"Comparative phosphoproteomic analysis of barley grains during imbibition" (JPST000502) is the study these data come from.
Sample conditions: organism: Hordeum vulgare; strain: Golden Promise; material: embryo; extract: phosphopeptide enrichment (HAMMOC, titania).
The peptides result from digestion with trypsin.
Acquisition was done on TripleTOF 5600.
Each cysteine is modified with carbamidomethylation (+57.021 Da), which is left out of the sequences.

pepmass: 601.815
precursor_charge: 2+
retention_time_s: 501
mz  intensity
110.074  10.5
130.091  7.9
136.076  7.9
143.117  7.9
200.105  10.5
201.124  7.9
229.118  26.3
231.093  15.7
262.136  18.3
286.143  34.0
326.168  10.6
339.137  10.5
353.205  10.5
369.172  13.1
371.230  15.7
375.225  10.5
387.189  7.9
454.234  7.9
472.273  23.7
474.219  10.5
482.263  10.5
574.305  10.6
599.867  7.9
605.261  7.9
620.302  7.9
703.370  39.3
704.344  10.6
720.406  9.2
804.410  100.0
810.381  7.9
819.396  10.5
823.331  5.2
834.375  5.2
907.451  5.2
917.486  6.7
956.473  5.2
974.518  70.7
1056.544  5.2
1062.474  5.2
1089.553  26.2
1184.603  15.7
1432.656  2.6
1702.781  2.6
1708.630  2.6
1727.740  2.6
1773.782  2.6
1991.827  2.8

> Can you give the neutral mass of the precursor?
The m/z less the proton mass (1.00728), all multiplied by 2, is 1201.615 Da.

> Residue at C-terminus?
It is lysine (K).

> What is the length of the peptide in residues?
The peptide is 11 residues long.

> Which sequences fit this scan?
LDGLTEAQIDK (99%)

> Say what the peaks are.
200.105 = internal AQ, 201.124 = a2, 229.118 = b2, 262.136 = y2, 286.143 = b3, 375.225 = y3, 387.189 = internal DGLT, 482.263 = b5-H2O, 703.370 = y6, 804.410 = y7, 917.486 = y8, 974.518 = y9, 1089.553 = y10

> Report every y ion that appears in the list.
y2, y3, y6, y7, y8, y9 and y10.

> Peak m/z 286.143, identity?
What appears at m/z 286.143 is b3, namely the first 3 residues (LDG), charge 1+.

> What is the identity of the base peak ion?
The m/z 804.410 peak is y7, meaning the last 7 residues (TEAQIDK), charge 1+.